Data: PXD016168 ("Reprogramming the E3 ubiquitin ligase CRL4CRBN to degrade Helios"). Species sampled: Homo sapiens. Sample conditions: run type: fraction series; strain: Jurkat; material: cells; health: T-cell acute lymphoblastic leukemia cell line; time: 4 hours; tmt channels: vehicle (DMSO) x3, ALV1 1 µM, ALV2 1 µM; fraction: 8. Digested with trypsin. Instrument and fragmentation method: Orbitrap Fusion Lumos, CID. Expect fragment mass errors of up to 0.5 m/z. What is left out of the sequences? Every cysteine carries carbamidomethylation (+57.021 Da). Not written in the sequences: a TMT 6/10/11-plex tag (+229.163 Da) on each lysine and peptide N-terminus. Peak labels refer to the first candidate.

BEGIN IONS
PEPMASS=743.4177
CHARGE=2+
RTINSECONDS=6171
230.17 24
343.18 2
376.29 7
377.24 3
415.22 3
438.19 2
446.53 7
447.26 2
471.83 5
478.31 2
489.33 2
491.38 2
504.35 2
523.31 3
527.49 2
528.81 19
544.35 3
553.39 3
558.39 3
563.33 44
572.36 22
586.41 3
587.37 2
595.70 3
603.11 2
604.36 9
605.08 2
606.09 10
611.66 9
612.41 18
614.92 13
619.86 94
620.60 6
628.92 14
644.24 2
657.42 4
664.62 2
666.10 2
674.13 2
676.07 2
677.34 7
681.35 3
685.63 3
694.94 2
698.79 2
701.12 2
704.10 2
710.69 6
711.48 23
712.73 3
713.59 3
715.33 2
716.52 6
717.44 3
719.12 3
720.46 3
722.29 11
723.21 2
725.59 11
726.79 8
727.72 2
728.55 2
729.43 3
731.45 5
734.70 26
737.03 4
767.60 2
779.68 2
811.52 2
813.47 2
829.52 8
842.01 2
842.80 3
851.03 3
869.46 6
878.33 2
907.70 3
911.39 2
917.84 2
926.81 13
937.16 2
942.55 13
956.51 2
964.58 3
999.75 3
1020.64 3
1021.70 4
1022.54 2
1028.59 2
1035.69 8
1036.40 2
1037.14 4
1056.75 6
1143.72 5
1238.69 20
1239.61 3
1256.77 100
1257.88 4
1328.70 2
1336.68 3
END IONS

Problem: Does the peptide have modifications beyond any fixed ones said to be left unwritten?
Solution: The answer is no.

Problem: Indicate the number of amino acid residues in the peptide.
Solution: It has 11 residues.

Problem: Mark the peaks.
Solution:
ion	m/z
y2	230.17
y3	343.18
b7^2	528.81
y5	544.35
b3	553.39
b8-18^2	563.33
b8^2	572.36
b9-18^2	619.86
b9^2	628.92
y6	657.42
b4	716.52
b4 isotope	717.44
p-18^2	734.70
b5-18	811.52
b5	829.52
b6	942.55
b7	1056.75
b8	1143.72
b9-18	1238.69
b9	1256.77
b9 isotope	1257.88

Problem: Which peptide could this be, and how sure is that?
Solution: VSHYIINSLPN
How sure: almost certain
Runners-up: nothing close